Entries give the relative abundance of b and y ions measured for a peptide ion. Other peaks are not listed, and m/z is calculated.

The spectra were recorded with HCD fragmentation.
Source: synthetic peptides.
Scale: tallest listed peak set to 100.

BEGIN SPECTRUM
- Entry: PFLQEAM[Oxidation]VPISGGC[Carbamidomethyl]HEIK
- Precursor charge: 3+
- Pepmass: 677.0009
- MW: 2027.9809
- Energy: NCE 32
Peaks
1196.609 | 5 = y11; 1097.541 | 97 = y10; 1000.488 | 22 = y9; 932.455 | 35 = b8; 892.937 | 2 = y16 2+
887.404 | 100 = y8; 836.395 | 3 = y15 2+; 833.386 | 51 = b7; 800.372 | 26 = y7; 743.350 | 8 = y6
707.844 | 2 = y13 2+; 686.351 | 49 = b6; 672.326 | 2 = y12 2+; 615.314 | 30 = b5; 598.808 | 4 = y11 2+
549.274 | 53 = y10 2+; 526.298 | 8 = y4; 500.748 | 3 = y9 2+; 486.271 | 23 = b4; 444.206 | 16 = y8 2+
400.690 | 4 = y7 2+; 372.179 | 3 = y6 2+; 358.213 | 12 = b3; 260.197 | 8 = y2; 245.128 | 27 = b2
147.113 | 10 = y1
END SPECTRUM

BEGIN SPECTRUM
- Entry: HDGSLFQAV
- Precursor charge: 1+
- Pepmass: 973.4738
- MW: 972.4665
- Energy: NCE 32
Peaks
856.395 | 61 = b8; 785.358 | 89 = b7; 657.299 | 100 = b6; 510.231 | 81 = b5; 397.147 | 74 = b4
317.182 | 8 = y3; 310.115 | 25 = b3; 253.093 | 78 = b2; 118.086 | 4 = y1
END SPECTRUM

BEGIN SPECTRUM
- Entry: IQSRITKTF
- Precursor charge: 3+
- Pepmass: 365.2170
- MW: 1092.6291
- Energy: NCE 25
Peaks
699.415 | 1 = b6; 609.361 | 1 = y5; 496.277 | 2 = y4; 490.780 | 100 = y8 2+; 485.283 | 2 = b4
464.782 | 2 = b8 2+; 426.751 | 53 = y7 2+; 414.259 | 1 = b7 2+; 395.229 | 2 = y3; 267.134 | 19 = y2
242.150 | 5 = b2; 166.086 | 17 = y1
END SPECTRUM

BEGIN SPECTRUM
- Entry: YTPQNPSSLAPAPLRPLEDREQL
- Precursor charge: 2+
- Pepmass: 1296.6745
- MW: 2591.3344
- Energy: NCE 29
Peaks
1933.018 | 10 = b18; 1593.838 | 8 = b15; 1533.838 | 7 = y13; 1231.127 | 18 = b22 2+; 1167.098 | 22 = b21 2+
1164.619 | 33 = y21 2+; 1102.577 | 14 = b20 2+; 1052.063 | 8 = y19 2+; 999.511 | 15 = y8; 995.042 | 26 = y18 2+
859.483 | 9 = y15 2+; 767.423 | 5 = y13 2+; 660.331 | 37 = y5; 604.273 | 5 = b5; 545.304 | 100 = y4
END SPECTRUM

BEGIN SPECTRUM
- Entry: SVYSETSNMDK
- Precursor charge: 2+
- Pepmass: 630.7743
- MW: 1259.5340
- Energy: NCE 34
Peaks
1074.441 | 87 = y9; 911.378 | 89 = y8; 824.345 | 37 = y7; 695.303 | 65 = y6; 594.255 | 46 = y5
507.223 | 14 = y4; 393.180 | 13 = y3; 262.140 | 16 = y2; 187.108 | 60 = b2; 147.113 | 100 = y1
END SPECTRUM

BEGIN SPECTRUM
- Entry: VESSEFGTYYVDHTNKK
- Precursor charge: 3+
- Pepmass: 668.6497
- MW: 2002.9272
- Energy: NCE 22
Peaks
1167.579 | 1 = y9; 1004.516 | 1 = y8; 952.937 | 15 = y16 2+; 929.418 | 1 = b16 2+; 888.415 | 100 = y15 2+
865.371 | 1 = b15 2+; 844.899 | 11 = y14 2+; 841.453 | 1 = y7; 837.362 | 1 = b8; 801.383 | 6 = y13 2+
742.384 | 1 = y6; 736.862 | 11 = y12 2+; 679.293 | 1 = b6; 663.328 | 23 = y11 2+; 634.817 | 1 = y10 2+
627.357 | 2 = y5; 584.293 | 1 = y9 2+; 532.225 | 2 = b5; 502.762 | 1 = y8 2+; 490.298 | 1 = y4
403.182 | 1 = b4; 371.696 | 1 = y6 2+; 316.150 | 4 = b3; 314.182 | 1 = y5 2+; 275.208 | 1 = y2
229.118 | 40 = b2; 147.113 | 1 = y1
END SPECTRUM